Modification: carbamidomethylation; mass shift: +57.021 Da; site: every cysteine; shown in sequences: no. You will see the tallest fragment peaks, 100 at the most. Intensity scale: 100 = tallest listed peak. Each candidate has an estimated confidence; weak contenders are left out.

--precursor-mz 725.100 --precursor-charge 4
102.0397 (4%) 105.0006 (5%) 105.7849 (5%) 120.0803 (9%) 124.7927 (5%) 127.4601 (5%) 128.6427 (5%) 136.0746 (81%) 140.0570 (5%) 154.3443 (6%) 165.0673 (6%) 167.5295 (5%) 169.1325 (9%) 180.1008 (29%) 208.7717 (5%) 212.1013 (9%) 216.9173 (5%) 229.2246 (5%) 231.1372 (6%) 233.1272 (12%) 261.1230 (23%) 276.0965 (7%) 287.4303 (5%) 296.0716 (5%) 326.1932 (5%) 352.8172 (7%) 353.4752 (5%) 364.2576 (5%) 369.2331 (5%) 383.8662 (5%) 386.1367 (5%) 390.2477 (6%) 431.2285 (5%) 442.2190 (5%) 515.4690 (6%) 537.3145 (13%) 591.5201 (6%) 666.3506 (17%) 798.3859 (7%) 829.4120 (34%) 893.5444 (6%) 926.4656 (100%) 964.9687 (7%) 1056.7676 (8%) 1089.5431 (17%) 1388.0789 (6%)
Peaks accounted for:
| m/z | ion |
|---|---|
| 390.2477 | y3 |
| 537.3145 | y4 |
| 666.3506 | y5 |
| 829.4120 | y6 |
| 926.4656 | y7 |
| 1089.5431 | y8 |
| 261.1230 | b2 |
| 233.1272 | a2 |
| 212.1013 | internal NP |
| 276.0965 | internal M(ox)Q |
| 120.0803 | Imm-F |
| 136.0746 | Imm-Y |
Call: IM(ox)QYFSHFIRSGNPNYPYEFSRK [highly likely, 90%]
Modifications: oxidation on M2; Molecular formula: C134H189N35O36S; Calculated mass: 2896.3755 Da; Share of listed intensity explained: 61%; Backbone bonds with an ion: 7 of 22; From protein: Thyroglobulin (TG, P01266); Protein positions: 2655-2677; Protein's organism: Homo sapiens; Measured neutral mass: 2896.371 Da

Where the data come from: Source species: Homo sapiens. Enzyme: trypsin. Fragmented using HCD.